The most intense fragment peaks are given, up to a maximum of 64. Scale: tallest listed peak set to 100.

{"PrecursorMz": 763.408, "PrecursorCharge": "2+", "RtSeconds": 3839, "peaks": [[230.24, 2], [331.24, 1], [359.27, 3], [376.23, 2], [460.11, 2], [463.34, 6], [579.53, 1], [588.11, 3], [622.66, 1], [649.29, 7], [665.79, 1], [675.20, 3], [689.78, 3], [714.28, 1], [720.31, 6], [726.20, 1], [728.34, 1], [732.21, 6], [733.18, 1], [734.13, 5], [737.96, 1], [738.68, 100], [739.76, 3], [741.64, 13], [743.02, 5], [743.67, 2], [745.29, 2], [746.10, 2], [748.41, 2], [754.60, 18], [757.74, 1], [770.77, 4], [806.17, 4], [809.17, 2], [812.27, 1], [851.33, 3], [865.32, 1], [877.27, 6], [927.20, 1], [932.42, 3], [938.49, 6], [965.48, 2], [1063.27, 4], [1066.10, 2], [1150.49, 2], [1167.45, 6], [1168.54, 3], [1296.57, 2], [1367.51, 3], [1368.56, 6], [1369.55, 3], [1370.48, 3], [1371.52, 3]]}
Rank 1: [+229.1629]-ETQSMAWSK[+229.1629]
How sure: almost certain
Elemental formula: C61[13C]8H110N14[15N]2O20S
Calculated mass: 1524.8012 Da
Species: Mus musculus
Residues whose order the peaks leave open: T2-Q3
Assigned peaks: y1 = 376.23, y2 = 463.34, b3 = 588.11, y3 = 649.29, b4 = 675.20, y4 = 720.31, parent-H2O 2+ = 754.60, b5 = 806.17, y5 = 851.33, b6 = 877.27, y6 = 938.49, b7 = 1063.27, y8 = 1167.45, y8 M+1 = 1168.54

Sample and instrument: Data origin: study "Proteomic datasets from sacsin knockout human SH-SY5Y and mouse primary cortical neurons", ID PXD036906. organism=Mus musculus. Proteins were cut into peptides with trypsin. Peptide fragmentation: CID. MS2 resolution: low (0.5 m/z tolerance).